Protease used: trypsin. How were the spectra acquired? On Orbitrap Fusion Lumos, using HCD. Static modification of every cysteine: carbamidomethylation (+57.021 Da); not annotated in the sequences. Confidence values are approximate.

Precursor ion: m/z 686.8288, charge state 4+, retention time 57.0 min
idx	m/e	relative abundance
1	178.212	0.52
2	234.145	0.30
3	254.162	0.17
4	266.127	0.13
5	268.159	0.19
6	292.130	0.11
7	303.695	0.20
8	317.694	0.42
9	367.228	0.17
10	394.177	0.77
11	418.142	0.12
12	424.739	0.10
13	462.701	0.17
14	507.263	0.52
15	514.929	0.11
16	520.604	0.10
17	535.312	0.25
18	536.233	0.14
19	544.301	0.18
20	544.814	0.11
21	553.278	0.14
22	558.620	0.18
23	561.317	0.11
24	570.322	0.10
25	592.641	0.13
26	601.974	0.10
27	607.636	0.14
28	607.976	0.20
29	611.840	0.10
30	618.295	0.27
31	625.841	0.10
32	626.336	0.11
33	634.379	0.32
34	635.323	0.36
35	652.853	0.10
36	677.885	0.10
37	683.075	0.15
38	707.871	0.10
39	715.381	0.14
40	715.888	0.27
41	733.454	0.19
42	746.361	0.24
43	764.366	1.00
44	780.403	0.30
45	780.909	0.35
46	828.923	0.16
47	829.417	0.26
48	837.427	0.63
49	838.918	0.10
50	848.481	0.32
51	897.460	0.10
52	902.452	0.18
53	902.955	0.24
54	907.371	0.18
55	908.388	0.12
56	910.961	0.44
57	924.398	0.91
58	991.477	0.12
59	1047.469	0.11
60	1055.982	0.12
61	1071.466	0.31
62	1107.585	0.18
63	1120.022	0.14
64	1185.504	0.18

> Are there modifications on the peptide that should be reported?
No, nothing to report.

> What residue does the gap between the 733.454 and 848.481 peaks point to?
The gap comes to 115.027. The residue that fits is aspartate (D), residue mass 115.027.

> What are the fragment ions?
234.15 = y_2, 268.16 = b_4^2, 292.13 = internal-YQ, 317.69 = b_5^2, 367.23 = b_6^2, 394.18 = y_3, 418.14 = internal-CEQ, 424.74 = b_7^2, 462.70 = y_7^2, 507.26 = y_4, 520.60 = b_12^3, 535.31 = b_4, 536.23 = y_8^2, 558.62 = b_13^3, 561.32 = b_9-H2O^2, 570.32 = b_9^2, 607.64 = b_14^3, 618.30 = y_5-NH3, 634.38 = b_5, 635.32 = y_5, 715.89 = b_11^2, 733.45 = b_6, 746.36 = y_6-H2O, 764.37 = y_6, 780.40 = b_12^2, 780.91 = b_12^2 isotope, 828.92 = b_13-NH3^2, 829.42 = b_13-NH3^2 isotope, 837.43 = b_13^2, 848.48 = b_7, 902.45 = b_14-NH3^2, 902.96 = b_14-NH3^2 isotope, 907.37 = y_7-NH3, 910.96 = b_14^2, 924.40 = y_7, 1047.47 = y_16-NH3^2, 1055.98 = y_16^2, 1071.47 = y_8, 1185.50 = y_9

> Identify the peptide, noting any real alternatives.
1. HRQIVVDKYYQENFCEQICSK, 99%

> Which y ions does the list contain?
y2, y3, y4, y5, y6, y7, y8, y9 and y16.

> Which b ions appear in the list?
b4, b5, b6, b7, b9, b11, b12, b13 and b14.

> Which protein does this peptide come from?
Complement component C6 (C6, F7HG52), residues 75 to 95; the same sequence is also encoded elsewhere (other genes: 1).